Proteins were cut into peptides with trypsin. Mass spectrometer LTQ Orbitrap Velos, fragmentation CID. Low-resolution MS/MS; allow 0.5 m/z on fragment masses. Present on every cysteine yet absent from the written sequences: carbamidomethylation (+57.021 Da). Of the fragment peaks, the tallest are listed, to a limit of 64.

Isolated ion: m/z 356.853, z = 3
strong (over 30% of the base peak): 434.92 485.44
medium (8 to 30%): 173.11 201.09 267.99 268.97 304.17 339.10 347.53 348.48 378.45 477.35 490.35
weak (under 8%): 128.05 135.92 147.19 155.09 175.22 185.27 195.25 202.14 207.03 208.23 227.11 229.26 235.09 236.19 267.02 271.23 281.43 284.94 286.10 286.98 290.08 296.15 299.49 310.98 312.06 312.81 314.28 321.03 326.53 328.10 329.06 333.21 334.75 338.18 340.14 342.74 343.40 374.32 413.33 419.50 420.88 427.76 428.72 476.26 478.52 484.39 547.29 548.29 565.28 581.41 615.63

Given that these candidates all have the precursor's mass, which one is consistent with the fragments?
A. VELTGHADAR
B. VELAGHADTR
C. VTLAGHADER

It's C: VTLAGHADER. Matched ions (b and y): 5 for A, 8 for B and 11 for C.

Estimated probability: 0.99
Ion assignments:
m/z 173.11: a(2)
m/z 201.09: b(2)
m/z 304.17: y(2)
m/z 342.74: y(6)++
m/z 378.45: y(7)++
m/z 434.92: y(8)++
m/z 485.44: y(9)++
m/z 490.35: y(4)